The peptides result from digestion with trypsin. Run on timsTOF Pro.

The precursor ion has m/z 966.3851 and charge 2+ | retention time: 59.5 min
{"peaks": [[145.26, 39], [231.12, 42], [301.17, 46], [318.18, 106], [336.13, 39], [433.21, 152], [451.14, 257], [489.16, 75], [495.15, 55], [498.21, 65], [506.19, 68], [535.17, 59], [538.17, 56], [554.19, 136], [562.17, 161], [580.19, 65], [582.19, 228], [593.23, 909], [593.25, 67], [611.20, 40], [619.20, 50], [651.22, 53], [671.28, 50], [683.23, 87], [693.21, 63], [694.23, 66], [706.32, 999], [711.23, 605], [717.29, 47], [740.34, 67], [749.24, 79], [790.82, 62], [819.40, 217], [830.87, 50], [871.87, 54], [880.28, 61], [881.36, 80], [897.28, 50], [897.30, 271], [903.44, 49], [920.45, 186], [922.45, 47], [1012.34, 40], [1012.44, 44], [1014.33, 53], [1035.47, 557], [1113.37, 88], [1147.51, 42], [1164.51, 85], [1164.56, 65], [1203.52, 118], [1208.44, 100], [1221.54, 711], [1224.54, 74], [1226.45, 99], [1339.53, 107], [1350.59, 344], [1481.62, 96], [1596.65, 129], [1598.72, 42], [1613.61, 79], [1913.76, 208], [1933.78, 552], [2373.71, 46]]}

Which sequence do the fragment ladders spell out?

Since the precursor at m/z 966.3851 has charge 2+, its neutral mass is 1930.756 Da.

y ions read from the C-terminal end; the starting point is water plus a proton (19.018):
y 318.18: +299.16 = a gap that may be L/I + W (this step gives no order)
y 433.21: +115.03 = D
y 593.23: +160.02 = C(+57.02)
y 706.32: +113.09 = L/I
y 819.40: +113.08 = L/I
y 920.45: +101.05 = T
y 1035.47: +115.02 = D
y 1164.51: +129.04 = E
y 1221.54: +57.03 = G
y 1350.59: +129.05 = E
y 1481.62: +131.03 = M
y 1596.65: +115.03 = D
The last y ion falls 335.11 short of MH+, which corresponds to a gap, left open

b ions read from the N-terminal end; the starting point is a proton (1.007):
b 451.14: +450.13 = a gap, left open
b 582.19: +131.05 = M
b 711.23: +129.04 = E
b 897.30: +186.07 = a gap that may be W, or A + D, or E + G (this step gives no order)
b 1012.34: +115.04 = D
b 1113.37: +101.03 = T
b 1226.45: +113.08 = L/I
b 1339.53: +113.08 = L/I

That gives (335.11 Da)DMEGEDTLLC(+57.02)D(299.16 Da); these steps do not settle the rest. Mass does not tell L from I, so L stands for either.

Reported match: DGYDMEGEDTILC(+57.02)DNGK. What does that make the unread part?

Gap 335.11 -> DGY (335.112)
Gap 299.16 -> NGK (299.159)
Total: 1930.756 Da calculated, 1930.756 Da from the precursor.

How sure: very strong
Peaks accounted for: y(6)+ = 706.32; y(5)+ = 593.23; y(11)+ = 1221.54; b(6)+ = 711.23; y(9)+ = 1035.47; y(12)+ = 1350.59; b(8)+ = 897.30; b(4)+ = 451.14; b(5)+ = 582.19; y(7)+ = 819.40; y(8)+ = 920.45; y(4)+ = 433.21; a(5)+ = 554.19; y(14)+ = 1596.65; y(11)-H2O+ = 1203.52; b(12)+ = 1339.53; y(3)+ = 318.18; b(11)-H2O+ = 1208.44; b(11)+ = 1226.45; y(13)+ = 1481.62; b(10)+ = 1113.37; a(6)+ = 683.23; y(10)+ = 1164.51; b(6)-H2O+ = 693.21; y(10)-NH3+ = 1147.51; b(9)+ = 1012.34